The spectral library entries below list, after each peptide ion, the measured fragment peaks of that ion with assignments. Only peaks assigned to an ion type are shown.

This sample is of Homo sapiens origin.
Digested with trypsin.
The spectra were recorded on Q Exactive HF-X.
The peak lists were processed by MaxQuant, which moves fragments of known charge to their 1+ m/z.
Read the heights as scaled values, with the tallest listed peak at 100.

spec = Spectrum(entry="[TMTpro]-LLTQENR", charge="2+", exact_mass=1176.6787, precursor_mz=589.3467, ms2={112.0873: (10.7, "immonium R-NH3"), 157.1085: (3.5, "y1-H2O"), 158.0926: (14.1, "y1-NH3"), 175.1191: (56.7, "y1"), 272.1355: (21.8, "y2-NH3"), 289.1620: (55.0, "y2"), 305.2141: (14.8, "intact tag"), 359.1566: (3.9, "int(TQE)"), 390.3039: (8.2, "a1"), 401.1781: (3.1, "y3-NH3"), 418.2041: (4.9, "y3"), 418.2989: (29.0, "b1"), 472.2407: (3.4, "int(LTQE)"), 529.2375: (2.6, "y4-NH3"), 531.3834: (24.6, "b2"), 546.2634: (4.8, "y4"), 580.3422: (2.1, "precursor-H2O++"), 580.8354: (3.3, "precursor-NH3++"), 614.4206: (7.4, "b3-H2O"), 630.2849: (2.8, "y5-NH3"), 632.4310: (12.4, "b3"), 647.3099: (10.1, "y5"), 742.4782: (3.3, "b4-H2O"), 743.3692: (3.1, "y6-NH3"), 760.3958: (14.1, "y6"), 760.4892: (9.5, "b4"), 889.5330: (9.0, "b5"), 1177.6875: (100.0, "precursor")})
ID confidence: confident, 99%

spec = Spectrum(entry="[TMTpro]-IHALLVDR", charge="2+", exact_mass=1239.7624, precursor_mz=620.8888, ms2={110.0717: (46.2, "immonium H"), 112.0873: (6.6, "immonium R-NH3"), 157.1085: (3.8, "y1-H2O"), 158.0926: (9.0, "y1-NH3"), 175.1191: (100.0, "y1"), 273.1193: (8.6, "y2-NH3"), 290.1456: (4.7, "y2"), 298.2128: (4.3, "int(ALL)"), 305.2142: (29.8, "intact tag"), 322.1875: (12.3, "int(HAL)"), 389.2141: (5.1, "y3"), 390.3037: (19.8, "a1"), 418.2986: (29.4, "b1"), 435.2722: (9.1, "int(HALL)"), 502.2994: (5.4, "y4"), 527.3634: (3.1, "a2"), 555.3587: (16.2, "b2"), 598.3990: (2.3, "a3"), 611.8826: (2.4, "precursor-H2O++"), 615.3829: (8.0, "y5"), 626.3949: (54.1, "b3"), 686.4211: (11.9, "y6"), 739.4796: (36.6, "b4"), 806.4550: (4.1, "y7-NH3"), 823.4795: (25.9, "y7"), 852.5635: (11.1, "b5"), 1066.6545: (3.7, "b7"), 1240.7733: (79.9, "precursor")})
ID confidence: confident, 99%

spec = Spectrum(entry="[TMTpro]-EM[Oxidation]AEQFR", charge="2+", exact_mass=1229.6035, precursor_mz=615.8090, ms2={112.0874: (16.4, "immonium R-NH3"), 120.0812: (29.5, "immonium F"), 158.0927: (31.2, "y1-NH3"), 175.1193: (100.0, "y1"), 305.1611: (24.9, "y2-NH3"), 305.2143: (7.3, "intact tag"), 322.1874: (10.8, "y2"), 406.2627: (41.6, "a1"), 432.2365: (6.6, "y3-H2O"), 433.2203: (7.3, "y3-NH3"), 434.2574: (28.3, "b1"), 450.2466: (54.5, "y3"), 517.2950: (12.2, "b2-CH4SO"), 579.2892: (12.5, "y4"), 581.2929: (7.9, "b2"), 588.3312: (17.0, "b3-CH4SO"), 606.8066: (5.7, "precursor-H2O++"), 624.3386: (5.5, "a3"), 632.3170: (8.0, "y5-H2O"), 650.3274: (30.1, "y5"), 652.3312: (11.1, "b3"), 717.3754: (26.6, "b4-CH4SO"), 733.3638: (57.0, "y6-CH4SO"), 781.3742: (12.7, "b4"), 845.4335: (17.4, "b5-CH4SO"), 909.4293: (7.5, "b5"), 1038.4858: (33.5, "b6-H2O")})
ID confidence: confident, 99%

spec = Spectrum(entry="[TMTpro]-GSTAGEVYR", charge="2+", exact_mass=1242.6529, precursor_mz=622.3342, ms2={112.0874: (7.9, "immonium R-NH3"), 136.0760: (33.3, "immonium Y"), 158.0926: (21.3, "y1-NH3"), 175.1192: (100.0, "y1"), 305.2147: (20.4, "intact tag"), 321.1560: (33.3, "y2-NH3"), 338.1819: (8.1, "y2"), 362.2365: (7.1, "b1"), 437.2509: (25.8, "y3"), 678.3766: (18.9, "b5"), 694.3538: (10.7, "y6"), 779.4218: (12.1, "a6"), 807.4198: (34.6, "b6"), 906.4862: (7.9, "b7"), 1243.6644: (97.6, "precursor")})
ID confidence: confident, 98%